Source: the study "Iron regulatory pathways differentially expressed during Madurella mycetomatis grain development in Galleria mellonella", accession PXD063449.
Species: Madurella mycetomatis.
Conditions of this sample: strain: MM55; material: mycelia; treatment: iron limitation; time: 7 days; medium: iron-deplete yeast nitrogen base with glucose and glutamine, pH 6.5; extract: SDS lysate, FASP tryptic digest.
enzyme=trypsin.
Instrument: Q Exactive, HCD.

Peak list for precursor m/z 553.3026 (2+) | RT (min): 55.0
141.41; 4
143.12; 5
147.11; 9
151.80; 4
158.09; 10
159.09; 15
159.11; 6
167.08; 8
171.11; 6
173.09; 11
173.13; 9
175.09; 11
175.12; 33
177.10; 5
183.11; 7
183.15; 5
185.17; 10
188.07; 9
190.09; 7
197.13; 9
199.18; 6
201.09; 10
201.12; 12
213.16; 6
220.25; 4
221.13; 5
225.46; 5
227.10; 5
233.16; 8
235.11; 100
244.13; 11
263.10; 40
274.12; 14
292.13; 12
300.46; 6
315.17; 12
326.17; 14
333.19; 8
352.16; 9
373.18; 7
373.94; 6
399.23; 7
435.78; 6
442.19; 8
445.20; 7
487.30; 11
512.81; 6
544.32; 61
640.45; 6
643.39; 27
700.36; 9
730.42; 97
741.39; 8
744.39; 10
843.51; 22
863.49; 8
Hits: {"DFISVGAIGAR": "99%"}
Precursor mass error: -1.9 ppm
Backbone bonds with an ion: 6 of 10
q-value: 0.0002
Protein's organism: Madurella mycetomatis
Observed mass: 1104.591 Da
Order not shown by the fragments: D1-F2, A7-A10
Matched peaks: [(175.12, "y1"), (487.30, "y5"), (544.32, "y6"), (643.39, "y7"), (730.42, "y8"), (843.51, "y9"), (263.10, "b2"), (158.09, "y1-NH3"), (399.23, "y4-NH3"), (445.20, "b4-H2O"), (235.11, "a2"), (143.12, "internal IG-CO"), (171.11, "internal IG"), (173.13, "internal IS-CO"), (183.11, "internal IS-H2O"), (201.12, "internal IS"), (244.13, "internal SVG"), (315.17, "internal SVGA")]